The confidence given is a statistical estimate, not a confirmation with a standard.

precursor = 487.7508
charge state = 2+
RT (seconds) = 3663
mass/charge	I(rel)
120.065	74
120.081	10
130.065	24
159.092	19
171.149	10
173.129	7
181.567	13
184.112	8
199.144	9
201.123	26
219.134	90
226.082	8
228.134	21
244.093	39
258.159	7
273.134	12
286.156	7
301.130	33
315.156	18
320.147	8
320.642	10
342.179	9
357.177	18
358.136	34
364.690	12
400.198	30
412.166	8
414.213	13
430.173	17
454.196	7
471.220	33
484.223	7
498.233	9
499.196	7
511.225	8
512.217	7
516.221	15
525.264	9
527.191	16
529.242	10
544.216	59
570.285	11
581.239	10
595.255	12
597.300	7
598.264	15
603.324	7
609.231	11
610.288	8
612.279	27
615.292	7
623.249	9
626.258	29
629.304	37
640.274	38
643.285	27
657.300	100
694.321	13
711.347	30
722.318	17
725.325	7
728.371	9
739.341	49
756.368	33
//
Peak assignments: 120.065: y1 | 219.134: y2 | 228.134: b2 | 357.177: b3 | 471.220: b4 | 657.300: b5 | 756.368: b6 | 201.123: y2-H2O | 454.196: b4-NH3 | 640.274: b5-NH3 | 739.341: b6-NH3 | 629.304: a5 | 728.371: a6 | 358.136: NEN internal | 400.198: NWV internal | 430.173: ENW internal | 529.242: ENWV internal | 544.216: NENW internal | 159.092: imm. W
Proposed peptide: INENWVVT
Confidence: near certain, 99%
Other candidates: none close
Modifications: none
Molecular formula: C44H67N11O14
Error: +0.2 ppm
Explained intensity: 54%
Bond coverage: 6 of 7
Protein match: Chymotrypsinogen A (P00766)
Species: Bos taurus
Precursor neutral mass: 973.487 Da
Peptide ends: one end was not made by the enzyme

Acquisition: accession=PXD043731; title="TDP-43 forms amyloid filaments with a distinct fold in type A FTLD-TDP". Sample from Homo sapiens. The digest was prepared with chymotrypsin. Run on Orbitrap Eclipse, fragmented with HCD.